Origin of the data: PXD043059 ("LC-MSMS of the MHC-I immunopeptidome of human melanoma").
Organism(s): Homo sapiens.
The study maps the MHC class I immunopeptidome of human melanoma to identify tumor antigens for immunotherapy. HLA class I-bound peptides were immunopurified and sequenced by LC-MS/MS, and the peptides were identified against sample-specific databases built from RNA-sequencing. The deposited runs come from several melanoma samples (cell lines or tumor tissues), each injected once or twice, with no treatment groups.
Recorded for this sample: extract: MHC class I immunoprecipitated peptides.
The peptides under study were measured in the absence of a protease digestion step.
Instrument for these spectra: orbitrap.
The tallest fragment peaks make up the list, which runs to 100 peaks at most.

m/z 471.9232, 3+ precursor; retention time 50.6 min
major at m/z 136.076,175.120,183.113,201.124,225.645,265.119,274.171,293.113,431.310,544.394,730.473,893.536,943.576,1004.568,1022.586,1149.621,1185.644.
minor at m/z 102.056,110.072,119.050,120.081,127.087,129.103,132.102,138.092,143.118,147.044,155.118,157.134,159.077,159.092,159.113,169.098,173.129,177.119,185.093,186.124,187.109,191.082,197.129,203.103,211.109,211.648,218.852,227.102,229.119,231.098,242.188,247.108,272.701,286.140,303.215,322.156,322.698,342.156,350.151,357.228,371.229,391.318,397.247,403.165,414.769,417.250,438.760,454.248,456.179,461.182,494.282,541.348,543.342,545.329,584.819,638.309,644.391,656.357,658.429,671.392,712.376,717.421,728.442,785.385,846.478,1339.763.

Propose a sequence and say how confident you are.
* EVYEYWIKKR (prob. 99%)

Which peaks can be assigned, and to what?
102.056: a(1)
136.076: Y immonium
159.092: W immonium
175.120: y(1)
201.124: a(2)
211.109: b(2)-H2O
229.119: b(2)
242.188: int IK
265.119: int YE-CO
272.701: y(4)++
293.113: int YE
303.215: y(2)
322.156: int YW-CO
350.151: int YW
357.228: y(5)-NH3++
431.310: y(3)
438.760: y(6)-NH3++
456.179: int YEY
544.394: y(4)
584.819: y(8)-NH3++
730.473: y(5)
893.536: y(6)
1004.568: y(7)-H2O
1022.586: y(7)
1185.644: y(8)

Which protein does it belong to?
Enhancer of polycomb homolog 1 (EPC1, Q9H2F5), residues 173 to 182.